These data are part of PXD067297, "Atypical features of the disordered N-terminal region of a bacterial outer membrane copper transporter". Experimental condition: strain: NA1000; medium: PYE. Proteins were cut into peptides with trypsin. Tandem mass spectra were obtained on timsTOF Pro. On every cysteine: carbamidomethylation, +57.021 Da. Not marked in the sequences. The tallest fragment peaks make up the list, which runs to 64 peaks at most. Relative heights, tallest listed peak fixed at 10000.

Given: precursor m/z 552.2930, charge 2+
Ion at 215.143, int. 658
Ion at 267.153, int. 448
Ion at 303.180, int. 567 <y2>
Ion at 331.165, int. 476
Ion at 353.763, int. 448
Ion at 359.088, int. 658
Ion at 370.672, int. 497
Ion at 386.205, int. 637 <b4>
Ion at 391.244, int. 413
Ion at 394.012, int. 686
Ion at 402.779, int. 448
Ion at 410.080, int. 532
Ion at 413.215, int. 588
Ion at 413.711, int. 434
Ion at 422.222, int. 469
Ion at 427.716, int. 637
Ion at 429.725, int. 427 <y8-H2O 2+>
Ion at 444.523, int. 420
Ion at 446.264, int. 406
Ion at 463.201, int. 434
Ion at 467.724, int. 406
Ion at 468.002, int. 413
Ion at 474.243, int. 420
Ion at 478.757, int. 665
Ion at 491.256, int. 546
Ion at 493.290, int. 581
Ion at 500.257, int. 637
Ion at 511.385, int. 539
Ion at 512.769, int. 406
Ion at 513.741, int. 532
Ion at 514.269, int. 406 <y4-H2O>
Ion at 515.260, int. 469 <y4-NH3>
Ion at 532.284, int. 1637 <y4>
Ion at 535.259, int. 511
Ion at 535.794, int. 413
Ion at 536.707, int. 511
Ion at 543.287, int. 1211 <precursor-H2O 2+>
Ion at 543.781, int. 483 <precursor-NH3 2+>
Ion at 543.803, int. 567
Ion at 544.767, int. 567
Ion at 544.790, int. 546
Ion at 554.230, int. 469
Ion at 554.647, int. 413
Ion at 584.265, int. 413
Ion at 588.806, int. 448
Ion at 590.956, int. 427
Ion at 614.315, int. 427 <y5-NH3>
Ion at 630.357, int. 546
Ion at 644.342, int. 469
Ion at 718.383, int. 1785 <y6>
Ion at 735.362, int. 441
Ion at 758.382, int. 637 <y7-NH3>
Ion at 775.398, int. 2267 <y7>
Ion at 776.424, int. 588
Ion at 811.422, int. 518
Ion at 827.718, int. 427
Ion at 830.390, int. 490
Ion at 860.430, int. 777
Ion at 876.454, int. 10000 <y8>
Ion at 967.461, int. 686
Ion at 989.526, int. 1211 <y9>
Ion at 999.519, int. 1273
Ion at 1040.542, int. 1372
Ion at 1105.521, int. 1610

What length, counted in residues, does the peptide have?
Residues: 10.

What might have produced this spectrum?
NLTGSVQTQR 0.99

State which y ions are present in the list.
y2, y4, y6, y7, y8 and y9.